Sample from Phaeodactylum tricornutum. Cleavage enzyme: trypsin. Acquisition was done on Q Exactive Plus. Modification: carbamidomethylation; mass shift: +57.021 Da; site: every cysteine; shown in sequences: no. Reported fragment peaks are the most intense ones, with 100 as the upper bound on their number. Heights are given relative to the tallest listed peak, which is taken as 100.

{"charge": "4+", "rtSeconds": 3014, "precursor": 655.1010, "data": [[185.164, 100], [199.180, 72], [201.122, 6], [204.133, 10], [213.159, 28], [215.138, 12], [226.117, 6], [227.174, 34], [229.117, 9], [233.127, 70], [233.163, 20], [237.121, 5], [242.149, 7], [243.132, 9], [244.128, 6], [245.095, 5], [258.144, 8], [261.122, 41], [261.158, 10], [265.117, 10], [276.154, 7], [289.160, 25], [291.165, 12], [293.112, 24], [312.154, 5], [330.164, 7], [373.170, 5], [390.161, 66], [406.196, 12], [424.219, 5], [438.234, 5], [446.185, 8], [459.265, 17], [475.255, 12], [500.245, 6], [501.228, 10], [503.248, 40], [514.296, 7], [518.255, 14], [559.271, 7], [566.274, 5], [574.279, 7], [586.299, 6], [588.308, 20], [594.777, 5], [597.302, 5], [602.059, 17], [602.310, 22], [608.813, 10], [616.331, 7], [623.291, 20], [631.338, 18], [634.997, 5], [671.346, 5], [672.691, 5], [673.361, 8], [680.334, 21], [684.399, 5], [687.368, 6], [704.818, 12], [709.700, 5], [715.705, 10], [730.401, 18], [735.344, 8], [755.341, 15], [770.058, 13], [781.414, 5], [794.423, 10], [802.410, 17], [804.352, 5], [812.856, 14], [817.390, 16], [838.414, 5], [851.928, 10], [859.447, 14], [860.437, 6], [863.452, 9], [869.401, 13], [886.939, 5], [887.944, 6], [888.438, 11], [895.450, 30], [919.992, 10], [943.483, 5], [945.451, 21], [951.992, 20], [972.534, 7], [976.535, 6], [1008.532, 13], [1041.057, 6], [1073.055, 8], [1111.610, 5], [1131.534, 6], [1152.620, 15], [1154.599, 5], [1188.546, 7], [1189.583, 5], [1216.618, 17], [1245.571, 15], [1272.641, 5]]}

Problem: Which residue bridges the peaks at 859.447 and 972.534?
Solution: The distance between the peaks is 113.087, which fits the residue mass of leucine or isoleucine (L/I), 113.084.

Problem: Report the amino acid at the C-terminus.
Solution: Lysine (K)

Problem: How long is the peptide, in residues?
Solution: It has 22 residues.

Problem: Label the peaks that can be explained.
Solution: y2 = 276.154, y4 = 518.255, y5 = 631.338, y6 = 730.401, y7 = 859.447, y8 = 972.534, y10 = 1216.618, y10²⁺ = 608.813, y13²⁺ = 794.423, y14²⁺ = 851.928, y15²⁺ = 895.450, y15³⁺ = 597.302, y16²⁺ = 951.992, y16³⁺ = 634.997, y17²⁺ = 1008.532, y17³⁺ = 672.691, y18²⁺ = 1073.055, y18³⁺ = 715.705, y19³⁺ = 770.058, y20³⁺ = 802.410, y20⁴⁺ = 602.059, b2 = 213.159, b5 = 602.310, b20³⁺ = 781.414, y2-H2O = 258.144, y3-NH3 = 373.170, y4-H2O = 500.245, y4-NH3 = 501.228, y10-CH4SO = 1152.620, y15-CH4SO²⁺ = 863.452, y15-NH3²⁺ = 886.939, y16-CH4SO²⁺ = 919.992, y16-NH3²⁺ = 943.483, y17-CH4SO²⁺ = 976.535, y18-CH4SO²⁺ = 1041.057, a2 = 185.164, int PYE = 390.161, int YEI = 406.196, int SDKD = 446.185, int PYEI = 503.248, int PYEII = 616.331

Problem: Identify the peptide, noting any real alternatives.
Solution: LVPYEIISDKDKPM[Oxidation]IEVIQNEK
Chance of being right: 99%
Likely interfering peptide: IIIDTYGGWGAHGGGAFSGK, charge 3, m/z 655.33; its peaks: y2 = 204.133, b2 = 227.174, y3 = 291.165, y4 = 438.234, y8 = 680.334, y9 = 817.390, y11 = 945.451, y12 = 1131.534, y13 = 1188.546, y14 = 1245.571